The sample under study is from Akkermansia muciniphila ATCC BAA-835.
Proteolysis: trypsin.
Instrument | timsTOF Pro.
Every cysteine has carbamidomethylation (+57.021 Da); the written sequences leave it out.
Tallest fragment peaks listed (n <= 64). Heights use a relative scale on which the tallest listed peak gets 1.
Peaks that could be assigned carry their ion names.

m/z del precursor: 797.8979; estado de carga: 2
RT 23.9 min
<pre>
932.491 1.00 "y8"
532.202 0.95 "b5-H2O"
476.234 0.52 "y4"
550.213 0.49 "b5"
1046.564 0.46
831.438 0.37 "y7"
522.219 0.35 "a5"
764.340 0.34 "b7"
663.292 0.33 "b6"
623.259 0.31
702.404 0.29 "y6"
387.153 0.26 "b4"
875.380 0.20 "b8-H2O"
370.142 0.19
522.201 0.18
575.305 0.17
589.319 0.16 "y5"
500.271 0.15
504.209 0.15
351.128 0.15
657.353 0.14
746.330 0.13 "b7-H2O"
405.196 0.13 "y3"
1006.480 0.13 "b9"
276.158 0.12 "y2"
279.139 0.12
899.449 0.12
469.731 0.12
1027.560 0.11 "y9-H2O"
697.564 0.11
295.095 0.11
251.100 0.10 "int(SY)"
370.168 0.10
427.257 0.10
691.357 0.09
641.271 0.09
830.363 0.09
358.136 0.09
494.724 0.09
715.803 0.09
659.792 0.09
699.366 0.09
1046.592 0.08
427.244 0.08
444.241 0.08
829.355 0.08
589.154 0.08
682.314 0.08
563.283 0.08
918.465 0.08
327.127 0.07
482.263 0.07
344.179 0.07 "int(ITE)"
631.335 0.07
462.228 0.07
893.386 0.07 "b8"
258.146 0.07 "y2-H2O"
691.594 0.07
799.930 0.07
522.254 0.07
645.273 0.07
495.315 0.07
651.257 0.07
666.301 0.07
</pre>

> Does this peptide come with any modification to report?
Yes, namely cyclisation to pyroglutamate on the N-terminus.

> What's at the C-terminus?
Lysine, i.e. K.

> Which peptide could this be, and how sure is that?
[Gln->pyro-Glu]-QSTSYITELLAEEK
Match probability: 99%